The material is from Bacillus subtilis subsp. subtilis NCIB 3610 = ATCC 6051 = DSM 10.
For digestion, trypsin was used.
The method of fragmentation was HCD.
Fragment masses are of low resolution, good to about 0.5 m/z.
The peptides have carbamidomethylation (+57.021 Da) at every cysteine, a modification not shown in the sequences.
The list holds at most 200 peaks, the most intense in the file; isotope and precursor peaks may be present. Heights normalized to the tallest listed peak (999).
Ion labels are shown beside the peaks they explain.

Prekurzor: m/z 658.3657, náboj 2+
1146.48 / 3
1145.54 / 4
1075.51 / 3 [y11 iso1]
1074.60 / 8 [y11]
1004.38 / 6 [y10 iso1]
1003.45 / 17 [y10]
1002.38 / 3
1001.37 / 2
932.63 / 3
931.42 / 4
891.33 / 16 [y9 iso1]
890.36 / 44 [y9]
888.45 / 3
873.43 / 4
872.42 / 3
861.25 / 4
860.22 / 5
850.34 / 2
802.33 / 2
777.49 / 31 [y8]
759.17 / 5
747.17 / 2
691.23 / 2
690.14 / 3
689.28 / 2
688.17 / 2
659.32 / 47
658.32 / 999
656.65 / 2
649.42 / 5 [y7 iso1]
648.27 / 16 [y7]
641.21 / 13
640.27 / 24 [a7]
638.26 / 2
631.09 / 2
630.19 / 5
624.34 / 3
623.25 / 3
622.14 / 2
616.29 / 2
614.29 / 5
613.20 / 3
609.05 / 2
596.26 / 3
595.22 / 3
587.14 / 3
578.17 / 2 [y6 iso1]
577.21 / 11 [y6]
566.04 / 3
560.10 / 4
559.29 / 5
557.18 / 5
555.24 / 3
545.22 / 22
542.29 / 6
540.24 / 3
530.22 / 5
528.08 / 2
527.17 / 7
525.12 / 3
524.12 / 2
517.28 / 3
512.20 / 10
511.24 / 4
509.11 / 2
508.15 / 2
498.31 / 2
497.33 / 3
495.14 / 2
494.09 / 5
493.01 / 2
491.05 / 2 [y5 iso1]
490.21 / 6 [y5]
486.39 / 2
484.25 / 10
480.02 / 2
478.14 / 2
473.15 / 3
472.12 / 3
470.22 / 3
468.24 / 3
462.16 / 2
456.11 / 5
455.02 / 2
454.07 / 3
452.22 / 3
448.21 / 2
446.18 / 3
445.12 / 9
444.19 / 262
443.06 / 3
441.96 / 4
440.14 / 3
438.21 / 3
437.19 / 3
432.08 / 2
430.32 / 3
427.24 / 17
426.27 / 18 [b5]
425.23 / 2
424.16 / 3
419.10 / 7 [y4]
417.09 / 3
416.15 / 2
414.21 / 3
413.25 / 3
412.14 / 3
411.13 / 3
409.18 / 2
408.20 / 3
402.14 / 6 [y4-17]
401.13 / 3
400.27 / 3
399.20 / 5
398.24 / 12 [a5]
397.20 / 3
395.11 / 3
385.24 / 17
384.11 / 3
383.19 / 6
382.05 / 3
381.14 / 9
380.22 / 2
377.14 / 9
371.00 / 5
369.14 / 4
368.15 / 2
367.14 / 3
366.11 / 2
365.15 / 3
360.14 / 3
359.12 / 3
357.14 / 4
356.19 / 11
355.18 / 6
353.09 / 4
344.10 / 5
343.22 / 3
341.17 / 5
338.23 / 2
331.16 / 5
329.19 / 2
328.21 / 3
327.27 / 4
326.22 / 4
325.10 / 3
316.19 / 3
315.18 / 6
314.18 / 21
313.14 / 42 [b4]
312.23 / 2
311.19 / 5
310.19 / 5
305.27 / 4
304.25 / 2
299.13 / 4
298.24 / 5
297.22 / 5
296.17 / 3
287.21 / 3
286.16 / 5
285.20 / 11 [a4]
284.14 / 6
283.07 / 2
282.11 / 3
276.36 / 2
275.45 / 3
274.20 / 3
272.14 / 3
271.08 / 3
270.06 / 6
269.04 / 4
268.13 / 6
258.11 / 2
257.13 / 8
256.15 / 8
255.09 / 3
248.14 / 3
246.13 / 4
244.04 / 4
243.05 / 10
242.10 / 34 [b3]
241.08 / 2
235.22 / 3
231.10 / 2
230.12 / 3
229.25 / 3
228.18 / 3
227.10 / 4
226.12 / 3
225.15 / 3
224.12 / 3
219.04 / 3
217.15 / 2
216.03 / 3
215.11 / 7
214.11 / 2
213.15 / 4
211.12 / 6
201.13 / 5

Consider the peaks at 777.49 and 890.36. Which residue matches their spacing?
Gap: 112.87 | Match: leucine or isoleucine (L/I) | Residue mass: 113.08

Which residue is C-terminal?
K, that is, lysine.

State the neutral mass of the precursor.
First m/z − 1.00728, then × 2: 1314.717 Da.

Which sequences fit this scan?
GIAAIIEASANGTK - very high

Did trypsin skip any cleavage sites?
Missed cleavages: none.